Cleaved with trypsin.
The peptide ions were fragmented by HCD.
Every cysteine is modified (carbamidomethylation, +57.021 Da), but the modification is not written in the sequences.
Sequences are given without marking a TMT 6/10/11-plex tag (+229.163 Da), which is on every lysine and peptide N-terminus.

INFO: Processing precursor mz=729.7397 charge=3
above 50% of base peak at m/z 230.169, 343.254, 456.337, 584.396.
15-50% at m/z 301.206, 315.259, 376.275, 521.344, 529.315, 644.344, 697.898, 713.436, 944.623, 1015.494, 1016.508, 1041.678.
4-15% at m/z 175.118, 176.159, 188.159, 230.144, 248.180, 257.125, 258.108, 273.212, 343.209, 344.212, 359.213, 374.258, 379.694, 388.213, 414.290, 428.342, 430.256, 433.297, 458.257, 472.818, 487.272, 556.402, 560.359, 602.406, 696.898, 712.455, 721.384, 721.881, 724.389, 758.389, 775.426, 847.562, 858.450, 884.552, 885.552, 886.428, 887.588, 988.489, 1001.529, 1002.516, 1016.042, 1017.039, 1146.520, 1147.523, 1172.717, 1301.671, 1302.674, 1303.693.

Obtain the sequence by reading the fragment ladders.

The precursor m/z of 729.7397 at charge 3+ translates to a neutral mass of 2186.197 Da.

Reading from the C-terminal end, the y series starts at water plus a proton (19.018):
y1 376.275: +357.257 = K(+229.16)
y3 847.562: +471.287 = possibly K(+229.16) + N
y4 944.623: +97.061 = P
y5 1041.678: +97.055 = P
y6 1172.717: +131.039 = M
Subtracting the last y ion from MH+: 1014.49 = a stretch that the mass alone does not identify

The b-ion series, read from the N-terminus, with a start of 1.007 (one proton):
b1 301.206: +300.199 = A with the terminal +229.16
b2 414.290: +113.084 = L/I
b3 529.315: +115.025 = D
b4 644.344: +115.029 = D
b5 758.389: +114.045 = N
b7 1015.494: +257.105 = possibly A + W, or E + Q
b8 1146.520: +131.026 = M

Sequence with mass gaps: ALDDN<257.105>MPP<471.287>K. Mass does not tell L from I, so L stands for either.

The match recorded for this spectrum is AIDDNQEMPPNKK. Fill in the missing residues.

QE weighs 257.101, for the gap of 257.105.
NK[+229.1629] weighs 471.301, for the gap of 471.287.
The peptide's calculated mass is 2186.197 Da.

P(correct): 0.99
Peak labels:
230.169 → whole tag
273.212 → a1
301.206 → b1
376.275 → y1
414.290 → b2
472.818 → y4 2+
521.344 → y5 2+
529.315 → b3
644.344 → b4
758.389 → b5
847.562 → y3
944.623 → y4
1015.494 → b7
1041.678 → y5
1146.520 → b8
1147.523 → b8 iso1
1172.717 → y6